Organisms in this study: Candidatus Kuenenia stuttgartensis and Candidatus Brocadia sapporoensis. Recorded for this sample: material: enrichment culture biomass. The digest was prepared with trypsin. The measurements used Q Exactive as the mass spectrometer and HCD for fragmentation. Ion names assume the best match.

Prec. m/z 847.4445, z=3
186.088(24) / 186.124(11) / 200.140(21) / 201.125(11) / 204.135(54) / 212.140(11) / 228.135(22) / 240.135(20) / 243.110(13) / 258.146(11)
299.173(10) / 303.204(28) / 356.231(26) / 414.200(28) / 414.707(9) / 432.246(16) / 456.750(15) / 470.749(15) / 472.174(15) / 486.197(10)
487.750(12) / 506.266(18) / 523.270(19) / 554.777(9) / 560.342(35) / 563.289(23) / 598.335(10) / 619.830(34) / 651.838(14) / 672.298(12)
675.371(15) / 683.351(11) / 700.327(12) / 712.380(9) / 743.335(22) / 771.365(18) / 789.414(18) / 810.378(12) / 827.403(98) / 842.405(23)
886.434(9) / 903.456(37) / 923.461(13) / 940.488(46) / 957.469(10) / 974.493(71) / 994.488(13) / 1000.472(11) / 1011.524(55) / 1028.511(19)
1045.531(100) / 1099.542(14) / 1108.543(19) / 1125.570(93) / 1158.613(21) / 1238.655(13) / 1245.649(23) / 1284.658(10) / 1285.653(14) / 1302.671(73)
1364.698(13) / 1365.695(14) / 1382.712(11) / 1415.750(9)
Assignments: 204.135 = y(2) +GK | 303.204 = y(3) +V | 432.246 = y(4) +E | 560.342 = y(5) +K | 675.371 = y(6) +D | 789.414 = y(7) +N | 903.456 = y(8) +N | 974.493 = y(9) +A | 487.750 = y(9)++ | 1045.531 = y(10) +A | 523.270 = y(10)++ | 1158.613 = y(11) +I | 1245.649 = y(12) +S | 1302.671 = y(13) +G | 651.838 = y(13)++ | 1415.750 = y(14) +I | 356.231 = b(3) +KVQ | 598.335 = b(5) +NQ | 712.380 = b(6) +N | 827.403 = b(7) +D | 940.488 = b(8) +I | 470.749 = b(8)++ | 1011.524 = b(9) +A | 506.266 = b(9)++ | 1125.570 = b(10) +N | 563.289 = b(10)++ | 1238.655 = b(11) +I | 619.830 = b(11)++ | 1382.712 = b(13) +GS | 186.124 = y(2)-H2O | 886.434 = y(8)-NH3 | 957.469 = y(9)-NH3 | 1028.511 = y(10)-NH3 | 1284.658 = y(13)-H2O | 1285.653 = y(13)-NH3 | 810.378 = b(7)-NH3 | 923.461 = b(8)-NH3 | 1108.543 = b(10)-NH3 | 554.777 = b(10)-NH3++ | 1364.698 = b(13)-H2O | 683.351 = b(13)-NH3++ | 186.088 = int(AN) | 200.140 = int(VQ-CO) | 201.125 = int(SI) | 228.135 = int(VQ) | 240.135 = int(KE-H2O) | 243.110 = int(QN) | 258.146 = int(KE) | 299.173 = int(IAN) | 414.200 = int(NDIA) | 1365.695 = b(13)-H2O 13C
Leading candidate: KVQNQNDIANIGSIAANNDKEVGK, probability 0.99
PTMs: none; Formula: C105H178N34O39; Mass error: +5.0 ppm; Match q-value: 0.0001; Precursor neutral mass: 2539.312 Da